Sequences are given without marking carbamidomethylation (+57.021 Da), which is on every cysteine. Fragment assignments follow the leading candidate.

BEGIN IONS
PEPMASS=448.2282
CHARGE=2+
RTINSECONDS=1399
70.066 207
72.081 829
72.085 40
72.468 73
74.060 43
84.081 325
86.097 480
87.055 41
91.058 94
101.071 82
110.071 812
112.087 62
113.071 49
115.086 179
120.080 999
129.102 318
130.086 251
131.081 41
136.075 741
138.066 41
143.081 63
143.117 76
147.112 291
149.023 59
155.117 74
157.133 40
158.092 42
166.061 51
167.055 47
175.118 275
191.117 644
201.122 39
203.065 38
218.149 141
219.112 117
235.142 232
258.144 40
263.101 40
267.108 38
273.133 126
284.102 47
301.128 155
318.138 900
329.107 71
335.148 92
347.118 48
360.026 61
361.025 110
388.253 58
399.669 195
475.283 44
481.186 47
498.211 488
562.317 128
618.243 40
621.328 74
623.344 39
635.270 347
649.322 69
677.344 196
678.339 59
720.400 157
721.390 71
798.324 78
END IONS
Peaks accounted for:
84.08  Imm-K-NH3
86.10  Imm-L/I
120.08  Imm-F
129.10  y1-H2O
130.09  y1-NH3
147.11  y1
191.12  a2
201.12  y2-NH3
218.15  y2
219.11  b2
258.14  SGL internal
347.12  DSSG internal
388.25  y4
475.28  y5
562.32  y6
677.34  y7
Suggested sequence: AFDSSGLAK (prob. 0.99)
Formula: C39H62N10O14; Calculated monoisotopic mass: 894.4447 Da; Precursor error: -3.2 ppm; Explained intensity: 35%; Bonds covered: 6 of 8; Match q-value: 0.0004; Source protein: Uncharacterized protein (NITMOv2_0428, A0A0K2G7L1); Precursor neutral mass: 894.442 Da

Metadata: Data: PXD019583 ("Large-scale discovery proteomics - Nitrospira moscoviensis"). Species sampled: Nitrospira moscoviensis. Sample conditions: run type: fraction series; strain: M-1; genome: NZ_CP011801.1; material: cells; medium: NOB mineral salts medium with nitrite; setting: membrane bioreactor, steady state; extract: soluble protein fraction, high pH reversed-phase fractionated; fraction: high pH fraction 3. Proteins were digested with trypsin. The instrument used was Q Exactive.